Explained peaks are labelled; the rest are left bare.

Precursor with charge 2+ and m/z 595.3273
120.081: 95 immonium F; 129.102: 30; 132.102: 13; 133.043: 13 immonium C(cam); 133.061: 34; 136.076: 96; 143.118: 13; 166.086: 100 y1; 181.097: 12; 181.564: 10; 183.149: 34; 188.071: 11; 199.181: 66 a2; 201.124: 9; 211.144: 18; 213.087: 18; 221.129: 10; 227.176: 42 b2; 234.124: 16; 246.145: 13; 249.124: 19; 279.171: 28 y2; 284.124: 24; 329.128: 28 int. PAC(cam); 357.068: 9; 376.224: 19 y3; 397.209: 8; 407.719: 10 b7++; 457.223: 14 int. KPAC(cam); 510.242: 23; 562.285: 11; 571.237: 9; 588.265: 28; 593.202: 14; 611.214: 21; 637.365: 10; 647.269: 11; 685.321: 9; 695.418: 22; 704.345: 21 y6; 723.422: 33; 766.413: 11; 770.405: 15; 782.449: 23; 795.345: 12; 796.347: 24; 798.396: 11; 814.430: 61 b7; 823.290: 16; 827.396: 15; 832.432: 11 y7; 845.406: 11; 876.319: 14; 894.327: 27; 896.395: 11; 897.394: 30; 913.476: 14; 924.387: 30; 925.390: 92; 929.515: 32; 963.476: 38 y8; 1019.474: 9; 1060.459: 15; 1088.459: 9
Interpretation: IIMKPAC(cam)PLF
Conf.: firm, 98%
Lower-ranked matches: nothing close
Modified residues: carbamidomethylation on C7
Molecular formula: C56H92N12O12S2
Calculated mass: 1188.6399 Da
Explained intensity: 35%
Bond coverage: 6 of 9
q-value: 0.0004
From protein: Transmembrane protein 33 (TMEM33, P57088)
Residues: 218-227
Organism: Homo sapiens
Termini: one end was not made by the enzyme
Residues whose order the peaks leave open: P5-C7

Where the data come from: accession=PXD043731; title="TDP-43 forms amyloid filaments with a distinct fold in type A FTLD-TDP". Sample organism: Homo sapiens. Protease: chymotrypsin. Acquisition: HCD on Orbitrap Eclipse.